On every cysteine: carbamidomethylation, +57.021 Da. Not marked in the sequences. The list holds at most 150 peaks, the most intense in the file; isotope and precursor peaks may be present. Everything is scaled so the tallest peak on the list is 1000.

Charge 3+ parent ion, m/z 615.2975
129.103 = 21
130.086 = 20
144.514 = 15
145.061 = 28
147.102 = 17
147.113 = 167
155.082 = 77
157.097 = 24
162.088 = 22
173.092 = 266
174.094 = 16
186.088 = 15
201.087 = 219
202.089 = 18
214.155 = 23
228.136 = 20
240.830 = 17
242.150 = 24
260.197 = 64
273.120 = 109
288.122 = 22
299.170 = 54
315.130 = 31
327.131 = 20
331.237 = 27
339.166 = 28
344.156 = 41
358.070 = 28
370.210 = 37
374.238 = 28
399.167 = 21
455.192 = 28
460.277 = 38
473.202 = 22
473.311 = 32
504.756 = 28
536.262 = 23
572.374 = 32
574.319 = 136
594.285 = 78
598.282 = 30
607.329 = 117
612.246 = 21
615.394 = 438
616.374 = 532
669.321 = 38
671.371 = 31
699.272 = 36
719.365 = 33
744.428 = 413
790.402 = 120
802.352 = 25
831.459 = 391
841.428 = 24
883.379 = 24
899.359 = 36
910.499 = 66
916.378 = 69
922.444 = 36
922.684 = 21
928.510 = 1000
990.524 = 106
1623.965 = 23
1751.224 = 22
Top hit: AESGQASGNNPSGLNEAIK
Probability: 0.99
Molecular formula: C74H122N24O31
Precursor error: -0.1 ppm
Organism: Trichoplusia ni
Observed mass: 1842.871 Da
Residues whose order the peaks leave open: A1-E2, G4-Q5, A6-N10, G13-L14
Identified fragments: y1 (147.113), y2 (260.197), y3 (331.237), y4 (460.277), y5 (574.319), y7 (744.428), y8 (831.459), y9 (928.510), b2 (201.087), b3 (288.122), b5 (473.202), b10 (916.378), y1-H2O (129.103), y1-NH3 (130.086), y9-H2O (910.499), b4-H2O (327.131), b5-H2O (455.192), b10-NH3 (899.359), a2 (173.092), precursor 2+ (922.444), internal-SG (145.061), internal-GQ (186.088), internal-LN (228.136), internal-SGQ (273.120), internal-NEA (315.130), internal-SGQA (344.156), internal-PSGLNE (598.282), a2 M+1 (174.094), b2 M+1 (202.089)

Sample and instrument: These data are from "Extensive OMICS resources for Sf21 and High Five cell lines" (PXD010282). Organisms in this study: Spodoptera frugiperda and Trichoplusia ni. Sample details: strain: High Five; material: cells; extract: tryptic peptides, high pH reversed-phase prefractionated; method: MaxQuant Andromeda peak list, HCD FTMS. The proteins were cleaved with trypsin. The software merged each recognised isotope cluster into one peak at charge 1.